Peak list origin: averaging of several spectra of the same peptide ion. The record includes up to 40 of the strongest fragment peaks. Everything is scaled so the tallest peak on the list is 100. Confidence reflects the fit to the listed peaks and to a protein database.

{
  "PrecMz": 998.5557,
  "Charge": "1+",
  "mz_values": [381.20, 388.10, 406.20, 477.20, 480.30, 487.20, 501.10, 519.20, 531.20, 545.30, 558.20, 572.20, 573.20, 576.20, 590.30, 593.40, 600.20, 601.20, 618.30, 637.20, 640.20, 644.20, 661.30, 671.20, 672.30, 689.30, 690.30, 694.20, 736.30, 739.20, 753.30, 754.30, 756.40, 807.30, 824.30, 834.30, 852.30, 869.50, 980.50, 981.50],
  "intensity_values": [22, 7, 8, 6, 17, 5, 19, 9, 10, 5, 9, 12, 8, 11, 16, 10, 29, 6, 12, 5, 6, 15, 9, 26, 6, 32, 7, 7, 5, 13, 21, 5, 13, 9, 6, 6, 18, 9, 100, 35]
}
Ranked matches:
  ELYLVAYK | 99%
Modifications: none
Intensity explained: 48%
Cleavages seen: 7 of 7
Protein match: Major urinary protein (P02761)
Residues: 85-92
Organism: Rattus norvegicus
Residues whose order the peaks leave open: none
Peak identities: 381.20 y3; 480.30 y4; 519.20 b4; 590.30 a5; 593.40 y5; 618.30 b5; 661.30 a6; 689.30 b6; 690.30 b6 13C; 756.40 y6; 852.30 b7; 869.50 y7; 980.50 p-H2O

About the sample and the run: Source organism: Rattus norvegicus. Dissociation method: CID. Fragment m/z values are accurate only to about 0.5.